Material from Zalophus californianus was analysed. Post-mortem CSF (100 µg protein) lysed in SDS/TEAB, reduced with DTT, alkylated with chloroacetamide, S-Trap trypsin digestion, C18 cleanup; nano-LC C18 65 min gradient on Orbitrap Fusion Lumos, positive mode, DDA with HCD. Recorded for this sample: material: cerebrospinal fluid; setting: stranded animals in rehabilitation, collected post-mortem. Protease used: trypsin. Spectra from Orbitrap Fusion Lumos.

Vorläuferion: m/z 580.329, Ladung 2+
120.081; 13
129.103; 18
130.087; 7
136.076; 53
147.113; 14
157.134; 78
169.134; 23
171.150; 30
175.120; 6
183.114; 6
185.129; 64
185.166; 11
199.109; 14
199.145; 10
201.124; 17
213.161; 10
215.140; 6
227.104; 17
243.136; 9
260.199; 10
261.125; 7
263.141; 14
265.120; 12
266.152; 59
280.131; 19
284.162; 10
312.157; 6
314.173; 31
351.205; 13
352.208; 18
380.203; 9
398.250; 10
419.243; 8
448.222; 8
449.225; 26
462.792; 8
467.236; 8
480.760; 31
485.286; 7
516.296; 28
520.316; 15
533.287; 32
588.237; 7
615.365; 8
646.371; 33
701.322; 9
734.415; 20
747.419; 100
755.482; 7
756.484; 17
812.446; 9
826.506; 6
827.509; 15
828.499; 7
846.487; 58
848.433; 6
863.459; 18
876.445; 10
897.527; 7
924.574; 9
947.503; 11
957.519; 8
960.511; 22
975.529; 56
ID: ALEVTLNRPF
Est. probability: 99%
Mods: none | Chemical formula: C53H86N14O15 | Monoisotopic mass: 1158.6397 Da | Bonds covered: 7 of 9 | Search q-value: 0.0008 | From protein: Angiotensinogen (AGT, A0A6J2D9B9) | Position in protein: 443-452
Marked peaks: {"747.419": "y6", "157.134": "a2", "185.129": "b2", "846.487": "y7", "975.529": "y8", "646.371": "y5", "533.287": "y4", "314.173": "b3", "201.124": "VT internal", "263.141": "y2", "120.081": "immonium F", "243.136": "LE internal", "957.519": "y8-H2O", "419.243": "y3", "897.527": "b8", "485.286": "TLNR internal", "183.114": "VT-H2O internal", "215.140": "TL internal"}